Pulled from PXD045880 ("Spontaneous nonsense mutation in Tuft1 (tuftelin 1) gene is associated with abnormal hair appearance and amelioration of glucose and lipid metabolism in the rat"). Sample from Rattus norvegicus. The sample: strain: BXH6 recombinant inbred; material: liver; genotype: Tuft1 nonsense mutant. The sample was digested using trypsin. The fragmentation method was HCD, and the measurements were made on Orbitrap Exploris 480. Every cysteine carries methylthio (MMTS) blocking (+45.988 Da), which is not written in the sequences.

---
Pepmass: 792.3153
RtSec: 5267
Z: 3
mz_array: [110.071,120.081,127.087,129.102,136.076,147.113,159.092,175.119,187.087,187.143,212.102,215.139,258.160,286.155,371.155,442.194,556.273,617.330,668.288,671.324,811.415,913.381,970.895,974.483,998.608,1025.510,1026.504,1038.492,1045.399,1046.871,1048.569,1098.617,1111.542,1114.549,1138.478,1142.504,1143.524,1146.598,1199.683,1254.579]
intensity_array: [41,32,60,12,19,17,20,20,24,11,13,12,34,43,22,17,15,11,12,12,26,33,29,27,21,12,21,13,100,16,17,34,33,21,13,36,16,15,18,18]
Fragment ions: 175.119: y1 +R, 617.330: y5, 811.415: y7 +GH, 974.483: y8 +Y, 1111.542: y9 +H, 556.273: y9^2, 671.324: y11^2 +MV, 913.381: y15^2, 970.895: y16^2 +D, 1045.399: y17^2 +C, 286.155: b2 +VW, 258.160: a2, 110.071: H immonium, 136.076: Y immonium, 159.092: W immonium
Candidates, best first:
1) VWCDGCYDMVHYGHSNQLR: secure
PTMs: only the fixed ones; Chemical formula: C100H143N29O29S5; Mass error: +1.3 ppm; Bond coverage: 9 of 18; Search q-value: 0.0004; Source protein: Ethanolamine-phosphate cytidylyltransferase (Pcyt2, O88637); Measured neutral mass: 2373.924 Da; Stretches of unproven order: V1-W2, G5-D8, M9-V10, G13-H14, S15-L18